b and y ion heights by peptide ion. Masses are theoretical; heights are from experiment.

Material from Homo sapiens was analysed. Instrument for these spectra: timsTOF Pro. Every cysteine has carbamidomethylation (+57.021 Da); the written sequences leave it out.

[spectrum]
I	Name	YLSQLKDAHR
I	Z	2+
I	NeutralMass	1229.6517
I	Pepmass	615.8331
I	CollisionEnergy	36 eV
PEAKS
383.215/36 = y_3
492.245/65 = b_4
498.242/66 = y_4
626.337/51 = y_5
739.421/42 = y_6
848.451/28 = b_7
867.480/100 = y_7
954.512/34 = y_8
1056.547/65 = b_9
1067.596/42 = y_9

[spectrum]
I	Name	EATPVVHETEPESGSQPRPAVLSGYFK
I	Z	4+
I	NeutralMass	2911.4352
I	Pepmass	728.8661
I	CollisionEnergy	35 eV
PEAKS
302.135/58 = b_3
514.266/52 = y_4
601.298/73 = y_5
617.851/27 = y_11^2
681.880/40 = y_12^2
714.382/49 = y_6
725.396/67 = y_13^2
753.907/100 = y_14^2
797.423/76 = y_15^2
861.944/76 = y_16^2
884.488/78 = y_8
910.471/73 = y_17^2
974.992/74 = y_18^2
981.540/48 = y_9
1090.037/56 = y_20^2
1093.516/43 = b_10
1158.566/62 = y_21^2

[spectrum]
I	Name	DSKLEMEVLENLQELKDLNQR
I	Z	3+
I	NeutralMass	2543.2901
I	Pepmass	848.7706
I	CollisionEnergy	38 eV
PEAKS
444.245/65 = b_4
530.305/84 = y_4
572.309/99 = y_9^2
573.288/59 = b_5
645.331/6 = y_5
701.350/76 = b_12^2
704.328/95 = b_6
773.426/53 = y_6
806.936/63 = y_13^2
829.901/66 = b_14^2
833.371/26 = b_7
856.471/64 = y_14^2
886.443/61 = b_15^2
886.510/39 = y_7
920.992/100 = y_15^2
932.439/44 = b_8
986.512/47 = y_16^2
1015.553/26 = y_8
1045.523/59 = b_9
1051.033/53 = y_17^2
1107.575/36 = y_18^2
1143.612/27 = y_9
1171.623/6 = y_19^2
1174.566/37 = b_10

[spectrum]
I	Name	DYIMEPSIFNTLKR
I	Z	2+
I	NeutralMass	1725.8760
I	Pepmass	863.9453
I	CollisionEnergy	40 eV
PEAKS
279.098/100 = b_2
392.182/30 = b_3
517.346/35 = y_4
523.222/43 = b_4
631.389/57 = y_5
652.265/61 = b_5
778.457/50 = y_6
891.541/14 = y_7
1075.626/48 = y_9
1204.668/47 = y_10
1335.709/23 = y_11

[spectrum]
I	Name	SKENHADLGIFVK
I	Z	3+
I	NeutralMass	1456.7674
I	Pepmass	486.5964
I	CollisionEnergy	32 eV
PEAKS
298.643/100 = b_5^2
345.177/36 = b_3
393.250/52 = y_3
476.728/83 = b_9^2
862.503/20 = y_8
952.448/41 = b_9
999.562/41 = y_9
1065.532/70 = b_10
1212.601/44 = b_11

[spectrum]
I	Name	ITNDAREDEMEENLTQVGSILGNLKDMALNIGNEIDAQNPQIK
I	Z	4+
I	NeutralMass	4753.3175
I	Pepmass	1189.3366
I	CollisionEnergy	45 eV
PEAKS
364.208/58 = y_6^2
485.308/73 = y_4
599.351/33 = y_5
635.325/100 = y_11^2
663.836/79 = y_12^2
717.296/58 = b_12^2
720.378/41 = y_13^2
727.410/50 = y_6
774.318/55 = b_13^2
777.400/47 = y_14^2
798.447/30 = y_7
800.390/61 = b_7
830.860/27 = b_14^2
833.942/61 = y_15^2
913.474/64 = y_8
945.413/74 = b_16^2
994.947/27 = b_17^2
1026.558/19 = y_9
1113.083/53 = y_20^2
1123.516/58 = b_20^2
1155.600/45 = y_10
1175.500/19 = b_10
1180.058/57 = b_21^2
1255.158/70 = y_23^2
1311.700/69 = y_24^2
1326.665/40 = y_12
1547.814/44 = y_29^2